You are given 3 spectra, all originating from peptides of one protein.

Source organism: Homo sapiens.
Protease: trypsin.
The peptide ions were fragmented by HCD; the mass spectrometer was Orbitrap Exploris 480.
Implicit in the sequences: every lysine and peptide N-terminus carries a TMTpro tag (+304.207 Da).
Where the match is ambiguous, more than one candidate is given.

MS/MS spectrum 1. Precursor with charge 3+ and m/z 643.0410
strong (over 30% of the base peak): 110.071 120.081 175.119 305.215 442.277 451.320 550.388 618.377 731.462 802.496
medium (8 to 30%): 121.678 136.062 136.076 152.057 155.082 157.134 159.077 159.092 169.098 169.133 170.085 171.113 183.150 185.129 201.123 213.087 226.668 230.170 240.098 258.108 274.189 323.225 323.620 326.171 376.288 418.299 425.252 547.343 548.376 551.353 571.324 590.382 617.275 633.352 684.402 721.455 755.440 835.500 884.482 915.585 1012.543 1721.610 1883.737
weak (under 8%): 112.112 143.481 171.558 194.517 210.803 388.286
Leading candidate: ELALALQEALEPAVR
Reliability: high, 98%
Identified fragments:
m/z 175.119: y1
m/z 274.189: y2
m/z 442.277: y4
m/z 571.324: y5
m/z 684.402: y6
m/z 755.440: y7
m/z 884.482: y8
m/z 1012.543: y9
m/z 547.343: b2
m/z 618.377: b3
m/z 731.462: b4
m/z 802.496: b5
m/z 915.585: b6
m/z 425.252: y4-NH3
m/z 590.382: a3
m/z 305.215: intact tag

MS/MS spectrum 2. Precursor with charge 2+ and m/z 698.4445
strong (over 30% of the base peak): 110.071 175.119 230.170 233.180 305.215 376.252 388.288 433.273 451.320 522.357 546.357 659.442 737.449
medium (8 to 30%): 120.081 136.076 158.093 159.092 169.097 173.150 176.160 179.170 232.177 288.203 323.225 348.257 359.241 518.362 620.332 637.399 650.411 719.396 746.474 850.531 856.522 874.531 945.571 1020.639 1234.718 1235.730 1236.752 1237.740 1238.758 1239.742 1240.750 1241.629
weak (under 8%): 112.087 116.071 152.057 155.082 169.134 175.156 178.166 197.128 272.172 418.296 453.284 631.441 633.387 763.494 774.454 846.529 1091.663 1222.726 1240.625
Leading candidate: AGLLSQAK
Reliability: high, 99%
Identified fragments:
m/z 451.320: y1
m/z 522.357: y2
m/z 650.411: y3
m/z 737.449: y4
m/z 850.531: y5
m/z 1020.639: y7
m/z 376.252: b1
m/z 433.273: b2
m/z 546.357: b3
m/z 659.442: b4
m/z 746.474: b5
m/z 874.531: b6
m/z 945.571: b7
m/z 633.387: y3-NH3
m/z 856.522: b6-H2O
m/z 348.257: a1
m/z 518.362: a3
m/z 305.215: intact tag

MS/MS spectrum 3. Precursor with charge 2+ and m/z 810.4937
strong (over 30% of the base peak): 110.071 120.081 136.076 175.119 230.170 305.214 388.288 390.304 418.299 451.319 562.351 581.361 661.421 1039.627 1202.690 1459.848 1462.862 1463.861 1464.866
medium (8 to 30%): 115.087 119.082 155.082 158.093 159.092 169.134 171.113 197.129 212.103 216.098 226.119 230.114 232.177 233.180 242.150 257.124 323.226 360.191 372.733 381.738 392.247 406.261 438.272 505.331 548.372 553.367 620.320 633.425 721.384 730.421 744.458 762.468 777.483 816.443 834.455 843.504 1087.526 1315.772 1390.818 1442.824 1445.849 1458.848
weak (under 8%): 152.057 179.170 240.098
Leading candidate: LYPVLQQSLVR
Reliability: high, 99%
Identified fragments:
m/z 175.119: y1
m/z 730.421: y6
m/z 843.504: y7
m/z 1039.627: y9
m/z 1202.690: y10
m/z 418.299: b1
m/z 581.361: b2
m/z 777.483: b4
m/z 158.093: y1-NH3
m/z 390.304: a1
m/z 553.367: a2
m/z 360.191: internal YPV
m/z 438.272: internal PVLQ
m/z 136.076: Imm-Y
m/z 305.214: intact tag

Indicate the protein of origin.
Exosome complex component MTR3 (EXOSC6, Q5RKV6).

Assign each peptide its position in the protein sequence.
AGLLSQAK (43-50), ELALALQEALEPAVR (121-135), LYPVLQQSLVR (251-261).

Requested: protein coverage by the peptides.
Residues covered: 34; residues in the protein: 272; coverage: 12%.